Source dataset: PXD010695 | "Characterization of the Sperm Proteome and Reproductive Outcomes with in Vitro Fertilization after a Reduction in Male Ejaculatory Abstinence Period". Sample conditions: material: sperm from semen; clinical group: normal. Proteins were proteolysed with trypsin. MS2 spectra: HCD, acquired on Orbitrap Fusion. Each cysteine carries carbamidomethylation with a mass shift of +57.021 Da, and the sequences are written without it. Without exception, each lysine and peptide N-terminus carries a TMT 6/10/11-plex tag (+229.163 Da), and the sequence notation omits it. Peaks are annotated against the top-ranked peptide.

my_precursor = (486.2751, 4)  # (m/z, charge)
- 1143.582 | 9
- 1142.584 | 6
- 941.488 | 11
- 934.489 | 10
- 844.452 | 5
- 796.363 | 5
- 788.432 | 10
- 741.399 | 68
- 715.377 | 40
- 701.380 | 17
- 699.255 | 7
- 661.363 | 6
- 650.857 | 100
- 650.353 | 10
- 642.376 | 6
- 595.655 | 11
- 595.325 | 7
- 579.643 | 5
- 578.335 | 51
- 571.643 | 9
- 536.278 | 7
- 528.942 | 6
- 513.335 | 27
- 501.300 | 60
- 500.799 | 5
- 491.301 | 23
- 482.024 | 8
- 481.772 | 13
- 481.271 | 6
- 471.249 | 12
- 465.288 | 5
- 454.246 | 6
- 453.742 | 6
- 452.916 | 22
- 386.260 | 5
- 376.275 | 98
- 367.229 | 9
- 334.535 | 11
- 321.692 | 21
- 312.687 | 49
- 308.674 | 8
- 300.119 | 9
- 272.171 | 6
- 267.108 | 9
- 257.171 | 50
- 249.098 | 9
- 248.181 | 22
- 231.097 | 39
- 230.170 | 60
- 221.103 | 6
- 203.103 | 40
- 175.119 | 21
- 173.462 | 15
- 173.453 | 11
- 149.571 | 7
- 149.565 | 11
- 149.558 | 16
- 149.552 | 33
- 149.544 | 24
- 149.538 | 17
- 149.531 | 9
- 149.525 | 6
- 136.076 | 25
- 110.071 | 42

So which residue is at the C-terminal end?
That is lysine (K).

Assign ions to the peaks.
  376.275 y1 +K
  513.335 y2 +H
  257.171 y2^2
  642.376 y3 +E
  321.692 y3^2
  941.488 y6 +PSD
  471.249 y6^2
  788.432 y10^2
  367.229 b1 +H
  481.271 b3 +GG
  501.300 b5^2 +YK
  334.535 b5^3
  650.857 b8^2 +PSD
  715.377 b9^2 +E
  312.687 y3-18^2
  481.772 precursor-18^4
  249.098 internal-EH-18
  267.108 internal-EH
  300.119 internal-PSD
  110.071 imm. H
  136.076 imm. Y
  230.170 cleaved tag
  482.024 precursor-18^4 iso1

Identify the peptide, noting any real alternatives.
HGGYKPSDEHK
Probability: 99%

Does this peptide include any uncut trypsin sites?
No site was missed.